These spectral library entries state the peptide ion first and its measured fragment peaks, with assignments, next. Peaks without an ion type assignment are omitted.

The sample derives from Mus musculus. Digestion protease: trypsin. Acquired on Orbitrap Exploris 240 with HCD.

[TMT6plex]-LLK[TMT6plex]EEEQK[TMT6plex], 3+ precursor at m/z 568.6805
230.167 [100] = intact tag
315.254 [14] = a1
343.249 [23] = b1
376.270 [22] = y1
407.296 [7] = b3^2+
456.331 [17] = b2
471.817 [9] = b4^2+
504.327 [20] = y2
536.331 [31] = b5^2+
562.677 [8] = precursor-H2O^3+
600.856 [18] = b6^2+
624.855 [16] = y6^2+
633.367 [20] = y3
664.885 [12] = b7^2+
681.395 [21] = y7^2+
762.406 [20] = y4
891.447 [21] = y5
Conf.: very strong, 99%

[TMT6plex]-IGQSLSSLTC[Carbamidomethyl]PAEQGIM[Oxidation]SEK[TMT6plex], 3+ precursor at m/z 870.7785
133.041 [33] = immonium C(cam)
169.095 [31] = internal-PA
230.166 [81] = intact tag
298.135 [36] = internal-PAE
329.123 [20] = internal-C[Carbamidomethyl]PA
376.270 [57] = y1
426.191 [24] = internal-PAEQ
505.311 [39] = y2
528.326 [34] = b3
592.341 [80] = y3
597.346 [18] = b4-H2O
615.358 [50] = b4
675.376 [100] = y4-CH4SO
728.439 [49] = b5
739.373 [48] = y4
788.461 [20] = y5-CH4SO
815.469 [55] = b6
845.480 [65] = y6-CH4SO
884.490 [46] = b7-H2O
902.498 [84] = b7
909.476 [33] = y6
973.534 [28] = y7-CH4SO
987.589 [17] = a8
1015.583 [44] = b8
1098.620 [29] = b9-H2O
1102.581 [19] = y8-CH4SO
1116.629 [39] = b9
1248.661 [23] = a10
1258.648 [16] = b10-H2O
1270.661 [22] = y10-CH4SO
1276.663 [27] = b10
Conf.: very strong, 99%